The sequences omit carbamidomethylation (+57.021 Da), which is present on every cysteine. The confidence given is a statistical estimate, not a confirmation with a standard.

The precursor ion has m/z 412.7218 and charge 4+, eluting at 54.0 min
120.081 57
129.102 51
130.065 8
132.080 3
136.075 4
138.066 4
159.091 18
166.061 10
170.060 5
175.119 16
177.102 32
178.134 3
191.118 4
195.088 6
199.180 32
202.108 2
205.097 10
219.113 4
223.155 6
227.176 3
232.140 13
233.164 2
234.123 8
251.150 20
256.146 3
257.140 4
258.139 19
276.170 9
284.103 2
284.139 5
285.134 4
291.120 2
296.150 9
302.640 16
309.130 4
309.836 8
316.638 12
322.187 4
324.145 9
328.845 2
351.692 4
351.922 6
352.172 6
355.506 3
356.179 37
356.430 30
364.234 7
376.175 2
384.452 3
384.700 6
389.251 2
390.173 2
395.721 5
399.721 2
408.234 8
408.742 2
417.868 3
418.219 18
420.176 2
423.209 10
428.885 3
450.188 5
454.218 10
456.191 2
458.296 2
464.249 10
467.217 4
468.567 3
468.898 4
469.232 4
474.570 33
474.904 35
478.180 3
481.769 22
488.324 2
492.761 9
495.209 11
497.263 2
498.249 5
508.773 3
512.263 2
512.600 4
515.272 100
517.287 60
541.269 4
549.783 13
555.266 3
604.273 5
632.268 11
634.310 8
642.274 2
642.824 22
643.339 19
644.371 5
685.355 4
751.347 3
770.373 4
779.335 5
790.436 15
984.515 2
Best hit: LLHWNGHFKPWGR (almost certain)
Modified residues: none; Molecular formula: C80H110N24O15; Theoretical neutral mass: 1646.8582 Da; Mass error: -0.1 ppm; Intensity explained: 60%; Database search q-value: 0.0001; Source protein: Glycosyltransferase 8 domain-containing protein 1 (Glt8d1, Q6NSU3); Protein positions: 326-338; Protein's organism: Mus musculus; Precursor neutral mass: 1646.858 Da
Peaks accounted for: 175.119 = y1 +R, 232.140 = y2 +G, 418.219 = y3 +W, 515.272 = y4 +P, 258.139 = y4++, 322.187 = y5++ +K, 790.436 = y6 +F, 395.721 = y6++, 464.249 = y7++ +H, 309.836 = y7+++, 984.515 = y8 +G, 492.761 = y8++, 328.845 = y8+++, 549.783 = y9++ +N, 642.824 = y10++ +W, 428.885 = y10+++, 474.570 = y11+++ +H, 356.179 = y11++++, 512.263 = y12+++ +L, 384.452 = y12++++, 227.176 = b2 +LL, 364.234 = b3 +H, 497.263 = y4-H2O, 498.249 = y4-NH3, 541.269 = y9-NH3++, 634.310 = y10-NH3++, 199.180 = a2, 195.088 = internal GH, 223.155 = internal LH-CO, 251.150 = internal LH, 256.146 = internal PW-CO, 257.140 = internal HF-CO, 276.170 = internal FK, 284.139 = internal PW, 285.134 = internal HF, 296.150 = internal HW-CO, 309.130 = internal NGH, 324.145 = internal HW, 495.209 = internal HWNG, 120.081 = Imm-F, 159.091 = Imm-W, 356.430 = y11++++ isotope, 384.700 = y12++++ isotope, 474.904 = y11+++ isotope

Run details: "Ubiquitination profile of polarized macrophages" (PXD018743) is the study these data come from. The biological material was derived from Mus musculus. Protease: trypsin. Instrument: Q Exactive, HCD.